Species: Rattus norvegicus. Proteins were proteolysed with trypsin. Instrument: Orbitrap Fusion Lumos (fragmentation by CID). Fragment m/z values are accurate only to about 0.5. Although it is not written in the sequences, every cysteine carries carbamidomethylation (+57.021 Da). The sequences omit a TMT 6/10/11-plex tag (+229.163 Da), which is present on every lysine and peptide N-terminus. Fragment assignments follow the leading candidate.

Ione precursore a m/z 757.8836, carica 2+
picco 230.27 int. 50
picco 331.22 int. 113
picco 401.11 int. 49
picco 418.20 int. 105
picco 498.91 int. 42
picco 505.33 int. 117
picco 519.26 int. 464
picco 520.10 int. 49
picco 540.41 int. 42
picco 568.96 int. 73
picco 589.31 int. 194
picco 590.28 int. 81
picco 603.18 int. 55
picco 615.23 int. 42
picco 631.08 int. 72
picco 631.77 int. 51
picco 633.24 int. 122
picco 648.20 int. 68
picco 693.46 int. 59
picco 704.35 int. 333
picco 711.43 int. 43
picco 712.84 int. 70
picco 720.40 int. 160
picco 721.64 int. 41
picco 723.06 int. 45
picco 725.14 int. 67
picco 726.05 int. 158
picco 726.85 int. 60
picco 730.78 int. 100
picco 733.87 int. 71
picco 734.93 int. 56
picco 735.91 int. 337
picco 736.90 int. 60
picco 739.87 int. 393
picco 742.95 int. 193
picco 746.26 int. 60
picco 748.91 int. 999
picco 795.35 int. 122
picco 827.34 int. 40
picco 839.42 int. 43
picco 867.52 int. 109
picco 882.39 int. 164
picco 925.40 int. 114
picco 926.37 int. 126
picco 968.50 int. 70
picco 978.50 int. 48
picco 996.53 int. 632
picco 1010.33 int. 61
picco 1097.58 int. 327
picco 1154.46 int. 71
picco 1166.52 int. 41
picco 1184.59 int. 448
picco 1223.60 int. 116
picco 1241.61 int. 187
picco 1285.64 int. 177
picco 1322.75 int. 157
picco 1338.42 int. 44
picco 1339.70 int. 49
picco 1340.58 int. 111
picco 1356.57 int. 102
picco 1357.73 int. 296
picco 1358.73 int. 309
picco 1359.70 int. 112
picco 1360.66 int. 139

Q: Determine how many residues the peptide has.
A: Residues: 12.

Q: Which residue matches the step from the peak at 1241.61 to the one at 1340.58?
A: Observed difference: 98.97. Matching residue: valine (V). Residue mass: 99.07.

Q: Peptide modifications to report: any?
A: No, none.

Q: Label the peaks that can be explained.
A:
ion	m/z
y5	519.26
y7 +FE	795.35
y8 +S	882.39
y10 +SQ	1097.58
y11 +S	1184.59
b1 +T	331.22
b3 +SS	505.33
b4 +Q	633.24
b5 +S	720.40
b6 +F	867.52
b7 +E	996.53
b9 +TG	1154.46
b10 +S	1241.61
b11 +V	1340.58
y11-H2O	1166.52
b4-H2O	615.23
b7-H2O	978.50
b10-H2O	1223.60
b11-H2O	1322.75
a6	839.42
a7	968.50
y4 or b2	418.20
prec-H2O^2	748.91
y5 M+1	520.10

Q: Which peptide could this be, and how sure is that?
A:
#1 TSSQSFETGSVR (prob. 99%)